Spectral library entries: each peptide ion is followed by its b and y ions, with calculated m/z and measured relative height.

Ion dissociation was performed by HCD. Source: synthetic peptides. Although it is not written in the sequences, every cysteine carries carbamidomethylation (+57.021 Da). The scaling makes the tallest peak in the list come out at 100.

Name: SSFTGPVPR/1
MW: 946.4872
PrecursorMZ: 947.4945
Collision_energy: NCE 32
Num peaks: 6
272.172 100 y2
423.187 57 b4
468.293 64 y4
480.209 71 b5
525.314 82 y5
676.330 54 b7

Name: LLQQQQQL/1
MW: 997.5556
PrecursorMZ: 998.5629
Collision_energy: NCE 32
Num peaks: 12
132.102 7 y1
227.175 46 b2
260.160 33 y2
355.234 100 b3
388.219 15 y3
483.293 76 b4
516.278 15 y4
611.351 78 b5
644.336 11 y5
739.410 43 b6
772.395 7 y6
867.468 9 b7

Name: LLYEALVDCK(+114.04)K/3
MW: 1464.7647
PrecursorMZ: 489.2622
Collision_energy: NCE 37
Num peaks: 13
147.113 6 y1
227.175 34 b2
389.251 44 y2
474.253 3 y7 2+
519.281 7 b4
549.281 60 y3
590.318 11 b5
664.308 100 y4
763.377 68 y5
876.461 25 y6
947.498 35 y7
1076.541 12 y8
1077.529 6 b9

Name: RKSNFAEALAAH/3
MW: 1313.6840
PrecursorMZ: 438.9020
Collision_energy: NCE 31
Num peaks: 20
156.077 100 y1
206.121 2 y4 2+
227.114 41 y2
285.203 3 b2
298.151 37 y3
317.177 9 b5 2+
352.696 11 b6 2+
372.235 3 b3
411.235 25 y4
417.217 10 b7 2+
452.735 17 b8 2+
482.272 41 y5
486.278 18 b4
509.277 6 b9 2+
611.315 36 y6
633.347 8 b5
682.352 17 y7
704.384 11 b6
833.426 7 b7
904.464 3 b8

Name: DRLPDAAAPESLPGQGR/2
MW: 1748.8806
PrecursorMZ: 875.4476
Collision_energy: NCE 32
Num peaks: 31
175.119 13 y1
232.140 4 y2
272.135 23 b2
360.199 2 y3
385.219 13 b3
454.235 11 b9 2+
482.272 11 b4
514.273 24 y5
562.273 1 b11 2+
597.299 86 b5
627.357 5 y6
668.336 5 b6
683.341 5 y14 2+
714.389 22 y7
739.373 5 b7
739.884 1 y15 2+
810.410 17 b8
817.934 100 y16 2+
843.432 7 y8
940.485 34 y9
1011.522 13 y10
1036.506 11 b10
1082.559 10 y11
1123.538 5 b11
1153.596 59 y12
1236.622 16 b12
1268.623 2 y13
1365.676 20 y14
1390.696 1 b14
1478.760 7 y15
1575.776 3 b16

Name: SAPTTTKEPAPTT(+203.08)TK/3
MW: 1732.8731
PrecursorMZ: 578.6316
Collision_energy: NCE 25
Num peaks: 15
159.076 11 b2
375.698 13 y5 2+
459.743 5 y7 2+
492.753 6 b10 2+
552.288 2 y3
638.835 5 y10 2+
687.367 100 b7
689.359 6 y11 2+
739.883 8 y12 2+
750.388 22 y5
788.409 23 y13 2+
816.410 6 b8
918.478 3 y7
984.500 6 b10
1175.615 1 y9

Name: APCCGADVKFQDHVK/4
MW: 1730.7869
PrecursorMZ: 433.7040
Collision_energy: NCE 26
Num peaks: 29
147.113 21 y1
169.097 14 b2
192.124 6 y3 2+
246.181 9 y2
301.168 3 y7 3+
329.128 9 b3
334.191 100 y8 3+
372.533 9 y9 3+
383.240 15 y3
387.201 29 y6 2+
396.212 3 y10 3+
451.248 55 y7 2+
468.563 8 y12 3+
489.158 6 b4
498.267 10 y4
500.782 61 y8 2+
521.906 30 y13 3+
546.180 45 b5
554.257 34 y14 3+
558.296 96 y9 2+
593.814 45 y10 2+
617.217 7 b6
622.325 24 y11 2+
626.326 12 y5
702.340 9 y12 2+
732.244 24 b7
773.394 35 y6
782.356 6 y13 2+
901.489 7 y7

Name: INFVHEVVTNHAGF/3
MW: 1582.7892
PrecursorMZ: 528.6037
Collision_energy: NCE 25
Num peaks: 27
166.086 19 y1
223.108 3 y2
228.134 20 b2
294.145 2 y3
323.651 3 y6 2+
370.690 6 b6 2+
373.185 3 y7 2+
375.203 3 b3
420.224 4 b7 2+
431.204 4 y4
469.758 1 b8 2+
545.247 4 y5
555.770 21 y10 2+
605.304 15 y11 2+
611.330 2 b5
645.833 3 b11 2+
646.294 23 y6
678.838 61 y12 2+
681.352 2 b12 2+
709.862 3 b13 2+
735.860 100 y13 2+
740.373 4 b6
745.363 16 y7
839.441 6 b7
844.431 7 y8
973.474 5 y9
1110.533 4 y10

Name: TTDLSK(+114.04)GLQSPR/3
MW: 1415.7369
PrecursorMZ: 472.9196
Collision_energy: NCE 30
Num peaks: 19
136.589 1 y2 2+
203.103 34 b2
244.135 2 y4 2+
272.172 23 y2
318.130 18 b3
359.204 59 y3
431.214 4 b4
450.257 18 y7 2+
487.262 78 y4
493.773 37 y8 2+
518.246 2 b5
550.315 11 y9 2+
600.346 20 y5
607.828 15 y10 2+
657.368 100 y6
817.405 4 b7
899.506 13 y7
930.489 2 b8
986.538 19 y8

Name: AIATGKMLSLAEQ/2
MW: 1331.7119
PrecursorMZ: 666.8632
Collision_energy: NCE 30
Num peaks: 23
147.076 100 y1
185.128 36 b2
256.166 12 b3
276.119 19 y2
347.156 13 y3
357.213 6 b4
414.235 2 b5
437.247 3 b9 2+
460.240 4 y4
493.789 2 b10 2+
542.330 4 b6
547.272 6 y5
660.356 2 y6
673.370 10 b7
786.454 12 b8
873.486 19 b9
919.492 2 y8
976.513 11 y9
986.570 9 b10
1057.607 10 b11
1077.561 9 y10
1148.598 17 y11
1186.650 13 b12

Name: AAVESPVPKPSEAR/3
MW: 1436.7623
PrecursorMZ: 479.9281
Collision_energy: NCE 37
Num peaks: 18
143.081 13 b2
175.119 7 y1
242.150 2 b3
246.156 15 y2
280.145 2 y5 2+
344.193 3 y6 2+
392.719 19 y7 2+
462.231 2 y4
490.780 3 y9 2+
534.296 12 y10 2+
559.283 50 y5
598.817 5 y11 2+
648.351 2 y12 2+
687.378 5 y6
784.431 100 y7
883.500 5 y8
980.552 12 y9
1067.584 5 y10